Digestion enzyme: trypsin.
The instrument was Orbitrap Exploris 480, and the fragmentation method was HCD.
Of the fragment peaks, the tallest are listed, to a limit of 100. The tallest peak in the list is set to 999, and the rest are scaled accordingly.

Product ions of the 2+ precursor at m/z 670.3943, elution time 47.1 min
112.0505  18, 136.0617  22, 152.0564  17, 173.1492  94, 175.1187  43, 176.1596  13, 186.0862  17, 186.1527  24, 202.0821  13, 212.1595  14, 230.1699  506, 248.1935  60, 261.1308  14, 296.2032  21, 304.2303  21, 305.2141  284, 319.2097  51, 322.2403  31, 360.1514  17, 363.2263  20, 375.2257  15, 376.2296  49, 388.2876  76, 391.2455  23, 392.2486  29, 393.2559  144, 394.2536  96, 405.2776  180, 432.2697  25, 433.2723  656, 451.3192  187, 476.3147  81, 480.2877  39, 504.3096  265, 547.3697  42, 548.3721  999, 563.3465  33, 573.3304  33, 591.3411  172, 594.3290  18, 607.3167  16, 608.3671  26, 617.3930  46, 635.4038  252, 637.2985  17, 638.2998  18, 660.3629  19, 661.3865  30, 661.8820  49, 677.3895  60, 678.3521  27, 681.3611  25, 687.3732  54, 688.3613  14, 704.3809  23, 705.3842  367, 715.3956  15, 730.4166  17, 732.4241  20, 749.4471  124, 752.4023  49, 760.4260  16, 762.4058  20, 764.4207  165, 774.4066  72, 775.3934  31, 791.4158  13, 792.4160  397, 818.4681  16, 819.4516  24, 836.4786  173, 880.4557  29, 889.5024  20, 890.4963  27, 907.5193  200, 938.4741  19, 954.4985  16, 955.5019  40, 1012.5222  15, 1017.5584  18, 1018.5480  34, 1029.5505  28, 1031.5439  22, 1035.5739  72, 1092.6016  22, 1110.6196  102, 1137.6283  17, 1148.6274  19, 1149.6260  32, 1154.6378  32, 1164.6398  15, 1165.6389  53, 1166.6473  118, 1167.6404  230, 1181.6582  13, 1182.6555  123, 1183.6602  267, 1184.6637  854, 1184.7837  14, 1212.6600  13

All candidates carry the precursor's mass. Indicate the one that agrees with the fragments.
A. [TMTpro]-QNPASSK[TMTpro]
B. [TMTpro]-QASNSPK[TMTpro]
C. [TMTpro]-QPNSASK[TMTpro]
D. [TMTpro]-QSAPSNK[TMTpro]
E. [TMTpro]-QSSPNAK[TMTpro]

Best fit: B

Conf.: 99%
Interpreted peaks:
548.3721 → y2
433.2723 → b1
792.4160 → b5
705.3842 → b4
305.2141 → tag ion
504.3096 → b2
635.4038 → y3
907.5193 → y6
451.3192 → y1
405.2776 → a1
836.4786 → y5
591.3411 → b3
764.4207 → a5
749.4471 → y4
476.3147 → a2
774.4066 → b5-H2O
677.3895 → a4
687.3732 → b4-H2O
661.8820 → parent-NH3++
617.3930 → y3-H2O
573.3304 → b3-H2O
563.3465 → a3
775.3934 → b5-NH3
661.3865 → parent-H2O++
890.4963 → y6-NH3
819.4516 → y5-NH3
889.5024 → y6-H2O
732.4241 → y4-NH3
360.1514 → ASNS internal
818.4681 → y5-H2O
375.2257 → y4++
688.3613 → b4-NH3
202.0821 → SN internal